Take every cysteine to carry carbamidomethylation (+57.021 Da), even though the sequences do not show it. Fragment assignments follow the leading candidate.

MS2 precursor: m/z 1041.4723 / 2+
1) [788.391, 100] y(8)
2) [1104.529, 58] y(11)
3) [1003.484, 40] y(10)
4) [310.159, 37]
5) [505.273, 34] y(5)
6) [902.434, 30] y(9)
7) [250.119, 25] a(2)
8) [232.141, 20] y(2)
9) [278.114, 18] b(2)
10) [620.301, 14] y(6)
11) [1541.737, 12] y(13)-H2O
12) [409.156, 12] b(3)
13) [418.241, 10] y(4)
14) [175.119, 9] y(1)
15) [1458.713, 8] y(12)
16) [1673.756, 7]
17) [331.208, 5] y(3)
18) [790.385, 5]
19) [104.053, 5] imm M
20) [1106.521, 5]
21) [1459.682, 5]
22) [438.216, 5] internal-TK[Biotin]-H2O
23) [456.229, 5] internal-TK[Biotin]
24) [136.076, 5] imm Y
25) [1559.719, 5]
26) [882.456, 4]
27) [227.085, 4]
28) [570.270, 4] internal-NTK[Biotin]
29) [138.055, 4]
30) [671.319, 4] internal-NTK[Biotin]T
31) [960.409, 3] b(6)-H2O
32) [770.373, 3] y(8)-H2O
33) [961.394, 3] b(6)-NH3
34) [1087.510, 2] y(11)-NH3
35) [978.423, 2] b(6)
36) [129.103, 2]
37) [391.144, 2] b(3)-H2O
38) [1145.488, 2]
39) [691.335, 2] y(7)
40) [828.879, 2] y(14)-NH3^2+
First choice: NYMNTK[Biotin]TTNPADSSVGR, probability 90%
Formula: C85H136N26O31S2 | Mass error: -0.3 ppm | Precursor neutral mass: 2080.930 Da | Residues the ladder does not order: N1-Y2, N4-T5

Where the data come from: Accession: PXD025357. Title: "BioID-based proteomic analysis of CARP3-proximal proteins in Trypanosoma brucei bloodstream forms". The sample originates from Trypanosoma brucei. enzyme=trypsin. Acquired on Q Exactive. Fragment peaks have been charge-reduced to 1+ wherever their charge could be determined.